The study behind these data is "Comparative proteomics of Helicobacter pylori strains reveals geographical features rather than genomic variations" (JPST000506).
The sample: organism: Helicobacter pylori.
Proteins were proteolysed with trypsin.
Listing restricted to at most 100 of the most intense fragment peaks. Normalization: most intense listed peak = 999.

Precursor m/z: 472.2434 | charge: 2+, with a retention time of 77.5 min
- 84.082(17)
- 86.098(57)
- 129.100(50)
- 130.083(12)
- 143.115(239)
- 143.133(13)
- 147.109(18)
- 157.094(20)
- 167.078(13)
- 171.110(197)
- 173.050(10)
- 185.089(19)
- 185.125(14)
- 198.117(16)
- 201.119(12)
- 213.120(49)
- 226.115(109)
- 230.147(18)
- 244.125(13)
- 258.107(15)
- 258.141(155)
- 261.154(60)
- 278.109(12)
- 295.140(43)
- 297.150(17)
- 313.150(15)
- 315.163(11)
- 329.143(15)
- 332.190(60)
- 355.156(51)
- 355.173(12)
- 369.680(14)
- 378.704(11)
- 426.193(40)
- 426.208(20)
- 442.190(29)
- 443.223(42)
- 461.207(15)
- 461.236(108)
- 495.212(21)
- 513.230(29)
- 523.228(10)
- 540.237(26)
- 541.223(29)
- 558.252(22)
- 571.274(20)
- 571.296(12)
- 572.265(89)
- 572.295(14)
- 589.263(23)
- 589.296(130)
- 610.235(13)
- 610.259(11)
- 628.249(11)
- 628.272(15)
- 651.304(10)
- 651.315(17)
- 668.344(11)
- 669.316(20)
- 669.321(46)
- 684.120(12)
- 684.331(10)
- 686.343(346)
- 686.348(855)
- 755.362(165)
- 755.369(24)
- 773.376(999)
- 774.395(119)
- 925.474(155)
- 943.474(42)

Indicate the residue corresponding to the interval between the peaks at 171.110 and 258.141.
The gap is 87.031, which matches serine (S), residue mass 87.032.

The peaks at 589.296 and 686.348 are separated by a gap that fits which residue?
The distance between the peaks is 97.052, which fits the residue mass of proline (P), 97.053.

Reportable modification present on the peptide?
No modification to report.

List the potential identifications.
  GLSPQEANK (0.99)

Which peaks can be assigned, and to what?
* 773.38 = y7
* 686.35 = y6
* 143.12 = a2
* 171.11 = b2
* 258.14 = b3
* 589.30 = y5
* 461.24 = y4
* 572.27 = y5-17
* 332.19 = y3
* 261.15 = y2
* 86.10 = Imm-L/I
* 129.10 = y1-18
* 669.32 = y6-17
* 295.14 = internal SPQ-18
* 443.22 = y4-18
* 943.47 = p
* 426.19 = internal PQEA
* 442.19 = internal SPQE
* 540.24 = internal PQEAN
* 755.37 = y7-18
* 571.27 = y5-18
* 185.09 = internal SP
* 147.11 = y1
* 230.15 = a3
* 313.15 = internal SPQ
* 329.14 = internal QEA
* 258.11 = internal QE
* 244.13 = y2-17
* 315.16 = y3-17
* 668.34 = y6-18

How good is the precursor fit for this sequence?
That is an error of -5.1 ppm, since the calculated m/z is 472.2458.